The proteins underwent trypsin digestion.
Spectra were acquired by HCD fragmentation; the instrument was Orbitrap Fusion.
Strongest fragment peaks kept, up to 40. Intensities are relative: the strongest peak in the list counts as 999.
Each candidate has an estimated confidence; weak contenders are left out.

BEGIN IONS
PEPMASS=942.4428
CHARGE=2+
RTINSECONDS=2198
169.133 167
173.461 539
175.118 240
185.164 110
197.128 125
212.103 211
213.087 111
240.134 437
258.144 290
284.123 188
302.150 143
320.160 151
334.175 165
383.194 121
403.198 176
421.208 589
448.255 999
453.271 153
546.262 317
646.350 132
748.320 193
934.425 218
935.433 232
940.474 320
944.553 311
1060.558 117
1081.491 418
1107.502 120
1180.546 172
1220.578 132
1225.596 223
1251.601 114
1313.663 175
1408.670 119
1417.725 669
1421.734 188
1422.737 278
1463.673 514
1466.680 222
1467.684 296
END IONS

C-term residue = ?
Arginine (R)

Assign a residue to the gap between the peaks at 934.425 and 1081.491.
Gap 147.066: phenylalanine (F), residue mass 147.068.

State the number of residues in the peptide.
Its length is 17 residues.

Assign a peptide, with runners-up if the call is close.
EKYPDAVFSVSN(+0.98)GENAR, good

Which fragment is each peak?
b3 421.21, y14 1463.67, b2-H2O 240.13, y10 1081.49, y5 546.26, b2 258.14, y1 175.12, y9 isotope 935.43, y9 934.43, y7 748.32, int(PDA) 284.12, b3-H2O 403.20, int(VFS) 334.18, int(PDAV) 383.19, y12 1251.60

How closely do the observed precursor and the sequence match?
m/z (calc) = 942.4421; error = +0.7 ppm.